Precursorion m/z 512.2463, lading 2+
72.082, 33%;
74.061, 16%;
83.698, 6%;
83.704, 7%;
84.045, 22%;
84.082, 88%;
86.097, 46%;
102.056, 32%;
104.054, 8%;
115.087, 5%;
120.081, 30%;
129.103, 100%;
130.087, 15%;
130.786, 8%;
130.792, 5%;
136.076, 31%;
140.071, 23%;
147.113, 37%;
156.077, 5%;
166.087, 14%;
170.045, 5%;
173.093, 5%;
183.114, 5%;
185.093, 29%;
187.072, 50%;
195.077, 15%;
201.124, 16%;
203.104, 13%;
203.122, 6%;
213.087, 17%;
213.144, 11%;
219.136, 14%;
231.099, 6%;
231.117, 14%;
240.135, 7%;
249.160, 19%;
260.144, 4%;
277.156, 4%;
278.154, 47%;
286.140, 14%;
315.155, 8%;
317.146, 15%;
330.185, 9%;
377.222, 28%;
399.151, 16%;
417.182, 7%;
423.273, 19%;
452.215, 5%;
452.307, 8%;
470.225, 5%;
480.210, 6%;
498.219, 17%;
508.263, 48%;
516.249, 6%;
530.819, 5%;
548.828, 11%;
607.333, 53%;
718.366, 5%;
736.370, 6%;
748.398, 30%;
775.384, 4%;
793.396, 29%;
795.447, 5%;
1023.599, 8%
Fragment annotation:
y1 147.113
y2 278.154
y3 377.222
y4 508.263
y5 607.333
y6 736.370
y7 793.396
b2 231.099
y1-H2O 129.103
y1-NH3 130.087
y2-H2O 260.144
y6-H2O 718.366
y7-H2O 775.384
b2-H2O 213.087
b4-H2O 399.151
b5-H2O 498.219
a1 102.056
a2 203.104
int GEV 286.140
int VMV 330.185
int GEVM 417.182
immonium V 72.082
immonium T 74.061
immonium E-H2O 84.045
immonium K-NH3 84.082
immonium M 104.054
Putative peptide: ETGEVMVMK
Estimated confidence: 99%
PTMs: none; Molecular formula: C42H74N10O15S2; Intensity explained: 57%; Bonds covered: 7 of 8; Protein: LIM domain kinase 1 (LIMK1, P53667); Species: Homo sapiens; Neutral mass: 1022.478 Da

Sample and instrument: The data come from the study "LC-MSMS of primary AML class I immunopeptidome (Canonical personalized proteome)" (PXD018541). Biological source: Homo sapiens. Enzyme: none (no digestion step). The measurements were made on Q Exactive HF.